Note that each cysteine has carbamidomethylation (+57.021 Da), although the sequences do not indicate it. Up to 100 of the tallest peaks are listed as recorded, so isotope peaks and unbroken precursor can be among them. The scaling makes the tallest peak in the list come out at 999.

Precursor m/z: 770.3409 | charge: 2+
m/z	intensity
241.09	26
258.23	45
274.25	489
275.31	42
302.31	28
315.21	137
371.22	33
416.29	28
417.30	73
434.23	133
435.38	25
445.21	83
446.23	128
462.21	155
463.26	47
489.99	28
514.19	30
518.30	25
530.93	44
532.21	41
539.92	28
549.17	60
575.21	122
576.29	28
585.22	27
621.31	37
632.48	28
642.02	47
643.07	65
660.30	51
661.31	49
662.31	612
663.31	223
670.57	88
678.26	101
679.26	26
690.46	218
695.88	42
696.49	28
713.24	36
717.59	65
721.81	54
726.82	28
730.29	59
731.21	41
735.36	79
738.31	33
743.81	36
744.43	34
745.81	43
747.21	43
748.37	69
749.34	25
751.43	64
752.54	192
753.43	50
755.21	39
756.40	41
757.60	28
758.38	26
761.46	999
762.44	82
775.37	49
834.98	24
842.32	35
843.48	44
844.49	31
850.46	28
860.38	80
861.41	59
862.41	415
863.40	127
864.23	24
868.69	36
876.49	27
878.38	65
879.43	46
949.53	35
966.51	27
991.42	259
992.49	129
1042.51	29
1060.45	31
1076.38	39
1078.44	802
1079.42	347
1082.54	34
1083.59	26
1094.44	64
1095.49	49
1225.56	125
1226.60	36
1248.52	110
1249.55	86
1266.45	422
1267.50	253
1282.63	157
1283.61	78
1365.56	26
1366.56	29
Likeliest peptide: CPGFSESISEGDVR - 99%
Modifications: only the fixed ones | Precursor mass error: +0.1 ppm | Intensity explained: 75% | Bonds covered: 12 of 13
Fragment ions: 761.46: prec-H2O++; 1078.44: y10; 662.31: y6; 274.25: y2; 1266.45: b12; 862.41: y8; 1079.42: y10 isotope; 991.42: y9; 1267.50: b12 isotope; 663.31: y6 isotope; 690.46: y13++; 1282.63: y12; 462.21: b4; 315.21: b3; 434.23: a4; 992.49: y9 isotope; 446.23: y4; 863.40: y8 isotope; 1225.56: y11; 575.21: y5; 1248.52: b12-H2O; 678.26: b6; 1249.55: b12-H2O isotope; 860.38: b8-H2O; 1283.61: y12 isotope; 878.38: b8; 1094.44: b10; 549.17: b5; 660.30: b6-H2O; 775.37: y7; 1095.49: b10 isotope; 463.26: b4 isotope; 879.43: b8 isotope; 258.23: b2; 747.21: b7-H2O; 1076.38: b10-H2O; 1226.60: y11 isotope; 371.22: y3-H2O; 1060.45: y10-H2O; 576.29: y5 isotope; 1365.56: b13; 679.26: b6 isotope

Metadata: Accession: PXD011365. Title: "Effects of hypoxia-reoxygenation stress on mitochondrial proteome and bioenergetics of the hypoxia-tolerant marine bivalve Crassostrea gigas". Organism(s): Magallana gigas. Sample conditions: material: gill mitochondria; extract: phosphoprotein-enriched mitochondrial proteins. enzyme=trypsin. Fragment tolerance: 0.5 m/z.